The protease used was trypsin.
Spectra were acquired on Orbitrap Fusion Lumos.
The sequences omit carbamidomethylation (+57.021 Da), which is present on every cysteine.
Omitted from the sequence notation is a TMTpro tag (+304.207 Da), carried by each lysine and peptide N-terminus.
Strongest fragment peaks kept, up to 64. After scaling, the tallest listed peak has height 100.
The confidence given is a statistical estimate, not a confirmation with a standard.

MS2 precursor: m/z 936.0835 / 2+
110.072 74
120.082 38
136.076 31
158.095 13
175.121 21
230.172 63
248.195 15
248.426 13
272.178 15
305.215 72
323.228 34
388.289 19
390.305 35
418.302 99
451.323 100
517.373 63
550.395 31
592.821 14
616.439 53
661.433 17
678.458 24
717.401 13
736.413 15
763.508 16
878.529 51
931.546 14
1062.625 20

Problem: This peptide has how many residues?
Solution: It has 11 residues.

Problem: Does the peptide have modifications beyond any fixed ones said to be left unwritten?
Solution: No, nothing to report.

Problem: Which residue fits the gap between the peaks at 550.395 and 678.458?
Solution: The observed gap, 128.063, agrees with the residue mass of glutamine (Q), 128.059.

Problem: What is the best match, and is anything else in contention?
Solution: LVVFDTTLQVK 99%

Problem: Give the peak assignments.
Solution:
* 120.082 = Imm-F
* 305.215 = whole tag
* 390.305 = a1
* 418.302 = b1
* 451.323 = y1
* 517.373 = b2
* 550.395 = y2
* 616.439 = b3
* 661.433 = y3-NH3
* 678.458 = y3
* 763.508 = b4
* 878.529 = b5
* 1062.625 = b7-H2O

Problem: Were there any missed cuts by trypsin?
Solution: No missed cleavages.

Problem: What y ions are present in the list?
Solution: y1, y2 and y3.

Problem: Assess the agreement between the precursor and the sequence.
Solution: The m/z calculates to 936.0785, so the error is +5.3 ppm.